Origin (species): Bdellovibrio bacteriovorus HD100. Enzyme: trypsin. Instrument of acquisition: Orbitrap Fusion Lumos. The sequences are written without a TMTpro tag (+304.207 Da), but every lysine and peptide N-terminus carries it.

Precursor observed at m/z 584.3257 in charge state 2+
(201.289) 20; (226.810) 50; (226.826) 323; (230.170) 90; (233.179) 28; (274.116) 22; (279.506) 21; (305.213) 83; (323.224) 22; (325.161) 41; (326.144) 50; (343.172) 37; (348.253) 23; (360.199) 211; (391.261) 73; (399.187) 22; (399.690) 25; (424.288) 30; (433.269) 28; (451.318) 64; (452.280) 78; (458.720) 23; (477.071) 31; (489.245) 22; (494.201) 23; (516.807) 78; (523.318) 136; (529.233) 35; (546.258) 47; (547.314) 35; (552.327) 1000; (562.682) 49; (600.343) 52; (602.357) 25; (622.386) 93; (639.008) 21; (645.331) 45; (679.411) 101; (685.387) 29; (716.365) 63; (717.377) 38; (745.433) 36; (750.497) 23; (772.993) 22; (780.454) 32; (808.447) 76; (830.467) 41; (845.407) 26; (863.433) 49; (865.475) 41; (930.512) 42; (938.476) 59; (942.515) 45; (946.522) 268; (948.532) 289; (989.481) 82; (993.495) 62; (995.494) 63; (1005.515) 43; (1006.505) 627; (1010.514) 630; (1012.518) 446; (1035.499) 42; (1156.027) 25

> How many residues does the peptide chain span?
The peptide is 8 residues long.

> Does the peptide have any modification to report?
None to report.

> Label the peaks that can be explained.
{"y3 +GQR": 360.199, "y4 +E": 489.245, "y5 +G": 546.258, "y6 +V": 645.331, "y7 +A": 716.365, "b1 +F": 452.280, "b2 +A": 523.318, "b3 +V": 622.386, "b4 +G": 679.411, "b5 +E": 808.447, "b6 +G": 865.475, "y3-NH3": 343.172, "y5-NH3": 529.233, "a1": 424.288, "a5": 780.454, "whole tag": 305.213}

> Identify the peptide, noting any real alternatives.
FAVGEGQR, firm, 99%

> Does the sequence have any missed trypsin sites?
None.

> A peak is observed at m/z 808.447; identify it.
It is b5 at m/z 808.447: the first 5 residues (FAVGE), charge 1+.

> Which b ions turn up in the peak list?
b1, b2, b3, b4, b5 and b6.

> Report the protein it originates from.
ABC-type transport system, permease component (Bd0342, Q6MQW1), residues 390 to 397.